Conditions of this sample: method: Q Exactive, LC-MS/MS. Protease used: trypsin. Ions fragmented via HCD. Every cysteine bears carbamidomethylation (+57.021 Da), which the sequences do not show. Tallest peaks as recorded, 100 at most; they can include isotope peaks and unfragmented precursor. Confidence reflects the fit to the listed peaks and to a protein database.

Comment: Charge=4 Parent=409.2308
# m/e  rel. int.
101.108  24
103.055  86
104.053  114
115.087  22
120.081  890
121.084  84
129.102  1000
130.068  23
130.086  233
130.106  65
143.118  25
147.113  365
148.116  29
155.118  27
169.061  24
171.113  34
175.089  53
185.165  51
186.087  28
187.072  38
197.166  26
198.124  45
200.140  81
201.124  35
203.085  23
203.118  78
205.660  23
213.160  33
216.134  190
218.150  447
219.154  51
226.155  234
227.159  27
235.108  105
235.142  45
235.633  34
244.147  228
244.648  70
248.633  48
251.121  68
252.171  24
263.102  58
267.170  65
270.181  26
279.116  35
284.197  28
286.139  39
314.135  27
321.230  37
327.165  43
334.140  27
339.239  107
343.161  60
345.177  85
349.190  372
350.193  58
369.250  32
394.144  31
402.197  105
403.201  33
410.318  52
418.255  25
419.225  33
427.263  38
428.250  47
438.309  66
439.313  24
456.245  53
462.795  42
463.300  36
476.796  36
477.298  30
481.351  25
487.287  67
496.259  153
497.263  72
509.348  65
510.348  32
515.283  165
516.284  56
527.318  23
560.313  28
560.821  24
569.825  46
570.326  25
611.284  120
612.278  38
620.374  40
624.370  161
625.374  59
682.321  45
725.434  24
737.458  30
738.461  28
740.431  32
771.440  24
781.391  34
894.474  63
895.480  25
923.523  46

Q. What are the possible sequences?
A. {"SKEGIPKLVADFMAK": "very strong"}

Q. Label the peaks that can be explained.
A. 101.108 = immonium K, 104.053 = immonium M, 120.081 = immonium F, 121.084 = immonium F iso1, 129.102 = y1-H2O+, 130.086 = y1-NH3+, 130.106 = y1-H2O+ iso1, 143.118 = internal GI-CO, 147.113 = y1+, 148.116 = y1+ iso1, 169.061 = internal EG-H2O, 171.113 = internal GI, 175.089 = internal MA-CO, 185.165 = internal LV-CO, 187.072 = internal EG, 198.124 = b2-H2O+, 200.140 = y2-H2O+, 201.124 = y2-NH3+, 203.085 = internal MA, 213.160 = internal LV, 216.134 = b2+, 218.150 = y2+, 219.154 = y2+ iso1, 226.155 = internal PK, 227.159 = internal PK iso1, 235.108 = internal DF-CO, 248.633 = y4++, 251.121 = internal FM-CO, 263.102 = internal DF, 279.116 = internal FM, 284.197 = internal LVA, 286.139 = internal VAD, 327.165 = b3-H2O+, 334.140 = internal ADF, 339.239 = internal IPK, 345.177 = b3+, 349.190 = y3+, 350.193 = y3+ iso1, 394.144 = internal DFM, 402.197 = b4+, 403.201 = b4+ iso1, 418.255 = b8-H2O++, 427.263 = b8++, 428.250 = internal KEGI, 438.309 = internal PKLV, 439.313 = internal PKLV iso1, 476.796 = b9++, 477.298 = b9++ iso1, 487.287 = a5+, 496.259 = y4+, 497.263 = y4+ iso1, 509.348 = internal PKLVA, 510.348 = internal PKLVA iso1, 515.283 = b5+, 516.284 = b5+ iso1, 560.313 = y10++, 569.825 = b11++, 570.326 = b11++ iso1, 611.284 = y5+, 624.370 = internal PKLVAD, 625.374 = internal PKLVAD iso1, 682.321 = y6+, 740.431 = b7+, 781.391 = y7+, 894.474 = y8+, 895.480 = y8+ iso1